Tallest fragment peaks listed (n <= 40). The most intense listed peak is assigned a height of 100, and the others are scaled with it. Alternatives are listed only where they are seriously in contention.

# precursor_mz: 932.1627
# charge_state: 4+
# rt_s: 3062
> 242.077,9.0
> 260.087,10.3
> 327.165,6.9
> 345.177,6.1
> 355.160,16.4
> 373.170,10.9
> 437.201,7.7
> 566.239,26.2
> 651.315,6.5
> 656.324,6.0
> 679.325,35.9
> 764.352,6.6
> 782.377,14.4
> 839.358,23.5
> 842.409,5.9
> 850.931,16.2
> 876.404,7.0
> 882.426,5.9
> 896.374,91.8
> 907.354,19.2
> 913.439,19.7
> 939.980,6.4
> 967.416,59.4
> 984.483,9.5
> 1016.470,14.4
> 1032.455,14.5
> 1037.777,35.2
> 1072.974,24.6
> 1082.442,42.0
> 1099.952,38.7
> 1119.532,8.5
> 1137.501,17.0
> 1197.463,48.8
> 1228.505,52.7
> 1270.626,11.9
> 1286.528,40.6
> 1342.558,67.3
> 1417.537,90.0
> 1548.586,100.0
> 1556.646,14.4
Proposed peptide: N[+0.9840]GSIIEPDSKLDWAANLSHQMGYDDAGC[+57.0215]IEMMR (90%)
Mods: deamidation on N1 and carbamidomethylation on C28
Stretches of unproven order: N1-S3, I5-E6, P7-K10, L11-D12, W13-A14, A15-L17, H19-Q20, G22-Y23, M31-R33
Annotated peaks:
ion	m/z
y3	437.201
y4	566.239
y5	679.325
y6	839.358
y7	896.374
y8	967.416
y9	1082.442
y10	1197.463
y12	1417.537
y13	1548.586
y15(2+)	907.354
y19(2+)	1099.952
y21(2+)	1228.505
y23(2+)	1342.558
y27(3+)	1037.777
b3	260.087
b4	373.170
b12	1270.626
b14(2+)	764.352
b17(2+)	913.439
b3-H2O	242.077
b4-H2O	355.160
b19-H2O(2+)	1016.470
a4	345.177
int(PDSKLD)	656.324

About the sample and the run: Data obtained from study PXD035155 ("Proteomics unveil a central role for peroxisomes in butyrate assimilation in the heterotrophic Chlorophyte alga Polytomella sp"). Organism(s): Polytomella sp. SAG 198.80. Experimental condition: strain: SAG 198.80; material: cells; medium: HAP medium with acetate (1 gC/L); time: exponential growth phase. Protease used: trypsin. What were the spectra measured on? Q Exactive HF.